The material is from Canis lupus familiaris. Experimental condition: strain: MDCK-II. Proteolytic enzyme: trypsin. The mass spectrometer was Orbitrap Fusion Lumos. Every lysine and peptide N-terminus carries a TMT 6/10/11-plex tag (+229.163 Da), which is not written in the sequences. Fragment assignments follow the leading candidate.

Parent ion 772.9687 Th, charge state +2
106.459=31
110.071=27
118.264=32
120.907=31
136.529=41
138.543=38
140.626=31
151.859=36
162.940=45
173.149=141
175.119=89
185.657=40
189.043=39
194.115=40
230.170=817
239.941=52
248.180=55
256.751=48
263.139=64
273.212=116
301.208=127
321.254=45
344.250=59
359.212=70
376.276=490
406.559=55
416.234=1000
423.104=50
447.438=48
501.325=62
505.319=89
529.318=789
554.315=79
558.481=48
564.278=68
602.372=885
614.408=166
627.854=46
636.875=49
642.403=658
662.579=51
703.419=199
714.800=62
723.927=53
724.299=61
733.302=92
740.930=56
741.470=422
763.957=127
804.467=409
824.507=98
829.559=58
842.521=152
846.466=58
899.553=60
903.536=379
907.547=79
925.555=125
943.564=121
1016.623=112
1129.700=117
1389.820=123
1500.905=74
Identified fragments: 230.170: intact tag; 273.212: a1; 301.208: b1; 376.276: y1; 416.234: b2; 501.325: a3; 505.319: y2; 529.318: b3; 602.372: y3; 614.408: a4; 642.403: b4; 703.419: y4; 741.470: b5; 763.957: precursor-H2O++; 804.467: y5; 824.507: b6-H2O; 842.521: b6; 903.536: y6; 925.555: b7-H2O; 943.564: b7; 1016.623: y7; 1129.700: y8
Candidate: ADLIVTTPEK - very strong, 99%
Mods: only the fixed ones
Formula: C64[13C]8H123N13[15N]2O21
Theoretical neutral mass: 1543.9227 Da
Mass error: +0.1 ppm
Backbone bonds with an ion: 9 of 9
Precursor neutral mass: 1543.923 Da
Order not fixed by the main ion series: none